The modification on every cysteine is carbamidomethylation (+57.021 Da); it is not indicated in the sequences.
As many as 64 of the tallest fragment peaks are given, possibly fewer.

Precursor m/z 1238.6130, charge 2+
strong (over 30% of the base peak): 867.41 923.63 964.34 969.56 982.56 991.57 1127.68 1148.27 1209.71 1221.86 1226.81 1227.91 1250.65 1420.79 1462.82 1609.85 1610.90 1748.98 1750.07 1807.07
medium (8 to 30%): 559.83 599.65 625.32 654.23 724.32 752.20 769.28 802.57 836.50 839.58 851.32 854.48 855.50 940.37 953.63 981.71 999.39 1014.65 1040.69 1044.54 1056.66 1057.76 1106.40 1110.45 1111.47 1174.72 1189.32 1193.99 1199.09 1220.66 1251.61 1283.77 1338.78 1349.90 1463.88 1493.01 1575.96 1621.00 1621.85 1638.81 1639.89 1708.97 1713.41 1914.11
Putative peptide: KENPGQNVFLVGHSLGAMTVQSY
Estimated confidence: very likely
Chemical formula: C109H170N30O34S
Calculated mass: 2475.2216 Da
Precursor mass error: -4.1 ppm
Explained intensity: 49%
Bond coverage: 13 of 22
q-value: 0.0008
Cleavage: one end was not made by the enzyme
Stretches of unproven order: E2-N7, G16-A17, M18-V20, Q21-S22
Fragment annotation: 1226.81 b11 | 1420.79 b13 | 1250.65 y12 | 969.56 y9 | 1127.68 b10 | 1227.91 b11 isotope | 1148.27 b22(2+) | 1748.98 b17 | 1750.07 b17 isotope | 867.41 b8 | 1609.85 y15 | 1209.71 b11-NH3 | 1462.82 y14 | 1251.61 y12 isotope | 1174.72 y22(2+) | 1621.00 b15 | 1708.97 y16 | 1040.69 b20(2+) | 1621.85 b15 isotope | 1056.66 y10 | 1283.77 b12 | 839.58 a8 or b16(2+) | 1014.65 b9 | 1057.76 y10 isotope | 1463.88 y14 isotope

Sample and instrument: Taxon: Cutibacterium granulosum DSM 20700. The digestion used trypsin. The instrument in this experiment was Orbitrap Fusion Lumos; ions were fragmented by CID. Fragment masses are of low resolution, good to about 0.5 m/z.